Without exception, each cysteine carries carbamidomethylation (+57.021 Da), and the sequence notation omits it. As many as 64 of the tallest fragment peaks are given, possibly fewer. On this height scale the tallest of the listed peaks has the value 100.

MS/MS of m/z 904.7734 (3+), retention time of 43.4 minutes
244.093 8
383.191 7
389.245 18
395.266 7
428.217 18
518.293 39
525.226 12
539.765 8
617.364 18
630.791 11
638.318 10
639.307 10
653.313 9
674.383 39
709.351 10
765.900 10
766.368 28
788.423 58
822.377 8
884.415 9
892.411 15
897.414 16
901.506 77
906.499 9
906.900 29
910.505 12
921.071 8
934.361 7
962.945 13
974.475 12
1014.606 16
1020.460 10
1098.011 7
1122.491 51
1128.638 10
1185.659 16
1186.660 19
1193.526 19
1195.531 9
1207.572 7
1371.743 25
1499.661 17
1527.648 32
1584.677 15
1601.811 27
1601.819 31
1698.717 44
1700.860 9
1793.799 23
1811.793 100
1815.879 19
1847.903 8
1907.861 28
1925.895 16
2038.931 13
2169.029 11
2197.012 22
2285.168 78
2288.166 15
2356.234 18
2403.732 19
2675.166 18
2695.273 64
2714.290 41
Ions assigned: b_17 at 1811.793, y_8 at 901.506, y_7 at 788.423, b_16 at 1698.717, y_4 at 518.293, y_6 at 674.383, b_14 at 1527.648, b_7 at 766.368, b_18-NH3 at 1907.861, y_12 at 1371.743, b_17-H2O at 1793.799, y_17 at 1815.879, y_11 13C at 1186.660, y_3 at 389.245, y_5 at 617.364, a_14 at 1499.661, b_8 at 897.414, y_9 at 1014.606, y_11 at 1185.659, b_15 at 1584.677, b_18++ at 962.945, b_19 at 2038.931, b_5 at 525.226, y_10 at 1128.638, b_6 at 638.318, internal-DQ at 244.093, b_21++ at 1098.011
What it could be: {"AHGCVLQMGGSDQWGNILNGVELTR": 0.99}
Molecular formula: C114H182N36O37S2; Error: +2.8 ppm; Share of listed intensity explained: 52%; Bonds covered: 14 of 24; Source protein: Tyrosine--tRNA ligase (tyrS, B8GWL9); Protein positions: 193-217; Observed mass: 2711.298 Da; Order not fixed by the main ion series: A1-V5, G9-Q13, L23-R25

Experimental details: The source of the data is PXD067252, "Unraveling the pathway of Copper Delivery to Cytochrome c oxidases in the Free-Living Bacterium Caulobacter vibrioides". Sample from Caulobacter vibrioides NA1000. Recorded for this sample: strain: NA1000; material: whole cells. The peptides result from digestion with trypsin. Instrument of acquisition: timsTOF Pro.